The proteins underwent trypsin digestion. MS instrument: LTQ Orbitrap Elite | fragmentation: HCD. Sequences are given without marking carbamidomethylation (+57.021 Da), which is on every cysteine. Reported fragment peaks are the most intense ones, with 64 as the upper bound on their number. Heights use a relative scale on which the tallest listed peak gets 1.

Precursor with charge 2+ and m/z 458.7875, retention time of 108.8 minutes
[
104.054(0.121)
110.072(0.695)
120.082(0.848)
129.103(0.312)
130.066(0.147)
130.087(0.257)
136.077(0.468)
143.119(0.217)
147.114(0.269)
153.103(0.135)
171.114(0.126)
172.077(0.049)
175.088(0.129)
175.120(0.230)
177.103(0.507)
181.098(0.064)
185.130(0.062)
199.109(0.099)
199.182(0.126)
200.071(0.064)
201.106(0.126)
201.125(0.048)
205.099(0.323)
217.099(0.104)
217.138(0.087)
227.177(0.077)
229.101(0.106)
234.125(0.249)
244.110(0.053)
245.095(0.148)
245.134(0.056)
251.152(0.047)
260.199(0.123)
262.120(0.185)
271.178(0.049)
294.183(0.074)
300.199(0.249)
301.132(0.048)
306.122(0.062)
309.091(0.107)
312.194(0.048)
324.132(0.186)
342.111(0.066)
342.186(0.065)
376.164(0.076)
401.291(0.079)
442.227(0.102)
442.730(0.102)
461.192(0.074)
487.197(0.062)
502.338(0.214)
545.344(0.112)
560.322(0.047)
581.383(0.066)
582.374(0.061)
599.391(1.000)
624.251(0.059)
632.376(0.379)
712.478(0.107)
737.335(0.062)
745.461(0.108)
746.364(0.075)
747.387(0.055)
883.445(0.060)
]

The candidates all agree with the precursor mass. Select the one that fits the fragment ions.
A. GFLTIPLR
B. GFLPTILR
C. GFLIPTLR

B

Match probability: 0.99
Ion assignments: 120.082 is imm(F), 175.120 is y1, 177.103 is a2, 205.099 is b2, 271.178 is y2-NH3, 294.183 is internal-LPT-H2O, 300.199 is y5²⁺, 312.194 is internal-LPT, 401.291 is y3, 502.338 is y4, 581.383 is y5-H2O, 599.391 is y5, 712.478 is y6